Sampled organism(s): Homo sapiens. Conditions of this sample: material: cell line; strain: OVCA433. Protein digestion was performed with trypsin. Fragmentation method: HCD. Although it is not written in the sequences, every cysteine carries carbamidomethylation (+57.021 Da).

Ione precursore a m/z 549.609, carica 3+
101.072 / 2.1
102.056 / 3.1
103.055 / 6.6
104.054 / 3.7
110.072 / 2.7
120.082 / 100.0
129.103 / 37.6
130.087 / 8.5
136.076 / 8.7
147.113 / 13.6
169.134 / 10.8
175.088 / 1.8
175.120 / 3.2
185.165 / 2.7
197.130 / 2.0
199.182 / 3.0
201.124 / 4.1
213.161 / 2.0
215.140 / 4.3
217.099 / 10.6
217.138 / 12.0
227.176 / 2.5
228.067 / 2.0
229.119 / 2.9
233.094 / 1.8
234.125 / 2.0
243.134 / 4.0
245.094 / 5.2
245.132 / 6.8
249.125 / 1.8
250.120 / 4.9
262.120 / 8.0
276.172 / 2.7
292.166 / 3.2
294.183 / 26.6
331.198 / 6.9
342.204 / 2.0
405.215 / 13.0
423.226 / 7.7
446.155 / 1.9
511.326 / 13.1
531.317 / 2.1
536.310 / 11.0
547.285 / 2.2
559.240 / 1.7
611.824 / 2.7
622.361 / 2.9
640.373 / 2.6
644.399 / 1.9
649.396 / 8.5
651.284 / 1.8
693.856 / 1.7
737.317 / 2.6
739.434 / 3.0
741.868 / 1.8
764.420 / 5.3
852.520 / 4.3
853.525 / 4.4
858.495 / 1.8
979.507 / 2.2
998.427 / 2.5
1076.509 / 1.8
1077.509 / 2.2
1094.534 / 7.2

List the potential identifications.
FNYKDNTDLIEFK
Estimated probability: 99%

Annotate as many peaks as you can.
- 102.056: immonium E
- 120.082: immonium F
- 129.103: y1-H2O
- 130.087: y1-NH3
- 136.076: immonium Y
- 147.113: y1
- 199.182: LI-CO internal
- 201.124: DL-CO internal
- 215.140: IE-CO internal
- 227.176: LI internal
- 229.119: DL internal
- 234.125: a2
- 243.134: IE internal
- 245.094: b2-NH3
- 262.120: b2
- 276.172: y2-H2O
- 292.166: YK internal
- 294.183: y2
- 342.204: DLI internal
- 405.215: y3-H2O
- 423.226: y3
- 446.155: DNTD internal
- 536.310: y4
- 611.824: y10^2
- 649.396: y5
- 651.284: b5-NH3
- 741.868: y12-NH3^2
- 764.420: y6
- 979.507: y8
- 998.427: b8
- 1077.509: y9-NH3
- 1094.534: y9